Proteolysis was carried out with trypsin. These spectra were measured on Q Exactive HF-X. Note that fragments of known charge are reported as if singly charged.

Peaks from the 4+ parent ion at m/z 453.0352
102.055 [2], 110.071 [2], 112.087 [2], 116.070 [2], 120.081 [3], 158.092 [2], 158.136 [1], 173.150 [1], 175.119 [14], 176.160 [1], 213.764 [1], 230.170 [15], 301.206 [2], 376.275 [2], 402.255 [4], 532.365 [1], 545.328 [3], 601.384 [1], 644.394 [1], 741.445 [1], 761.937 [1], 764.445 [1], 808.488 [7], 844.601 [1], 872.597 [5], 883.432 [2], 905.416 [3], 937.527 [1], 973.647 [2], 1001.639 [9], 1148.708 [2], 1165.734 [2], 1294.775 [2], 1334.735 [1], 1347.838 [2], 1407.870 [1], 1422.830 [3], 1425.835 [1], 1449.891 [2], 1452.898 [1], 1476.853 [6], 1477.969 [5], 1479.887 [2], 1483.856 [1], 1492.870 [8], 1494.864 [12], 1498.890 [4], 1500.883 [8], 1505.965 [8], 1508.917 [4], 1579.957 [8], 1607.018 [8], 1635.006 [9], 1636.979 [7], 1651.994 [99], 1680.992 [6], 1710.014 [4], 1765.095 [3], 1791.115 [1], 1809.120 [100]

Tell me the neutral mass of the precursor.
1808.112 Da [(m/z − 1.00728) × 4].

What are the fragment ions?
ion	m/z
y1+	175.119
y4+	808.488
y5+	937.527
y7+	1407.870
y8+	1508.917
b1+	301.206
b2+	402.255
b4+	872.597
b5+	1001.639
b6+	1148.708
b7+	1505.965
b8+	1635.006
y1-NH3+	158.092
y3-NH3+	644.394
a4+	844.601
a5+	973.647
a7+	1477.969
a8+	1607.018
parent+	1809.120
immonium E	102.055
immonium R-NH3	112.087
immonium F	120.081
whole tag	230.170

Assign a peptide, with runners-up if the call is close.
{"[TMT6plex]-ATLK[TMT6plex]EFK[TMT6plex]ER": 0.99}

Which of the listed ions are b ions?
b1, b2, b4, b5, b6, b7 and b8.

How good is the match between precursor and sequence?
The computed m/z is 453.0355; the error is therefore -0.6 ppm.

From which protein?
Serine hydroxymethyltransferase, cytosolic (SHMT1, P34896), residues 443 to 451.